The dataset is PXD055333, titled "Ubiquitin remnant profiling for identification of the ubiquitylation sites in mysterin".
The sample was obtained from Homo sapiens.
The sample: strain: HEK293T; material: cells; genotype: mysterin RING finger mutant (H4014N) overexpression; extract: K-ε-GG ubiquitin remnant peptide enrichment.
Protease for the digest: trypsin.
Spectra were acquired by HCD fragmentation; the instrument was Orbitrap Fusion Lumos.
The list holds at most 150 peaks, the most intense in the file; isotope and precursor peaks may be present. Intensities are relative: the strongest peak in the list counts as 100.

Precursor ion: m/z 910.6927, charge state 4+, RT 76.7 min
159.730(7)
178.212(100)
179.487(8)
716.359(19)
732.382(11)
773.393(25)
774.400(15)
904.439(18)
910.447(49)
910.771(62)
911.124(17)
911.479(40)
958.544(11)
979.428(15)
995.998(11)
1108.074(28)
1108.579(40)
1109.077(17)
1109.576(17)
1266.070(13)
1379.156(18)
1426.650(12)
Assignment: K[GG]C[Carbamidomethyl]FSIDNPGYEPEVVAVHPGGDTVAIGGVDGNVR [low]
Fragment matches: y7 (716.359), y8 +G (773.393), y23 2+ (1108.074), b7 (979.428), y28-H2O 2+ (1379.156), y8 iso1 (774.400), y23 2+ iso1 (1108.579), y23 2+ iso2 (1109.077), y23 2+ iso3 (1109.576)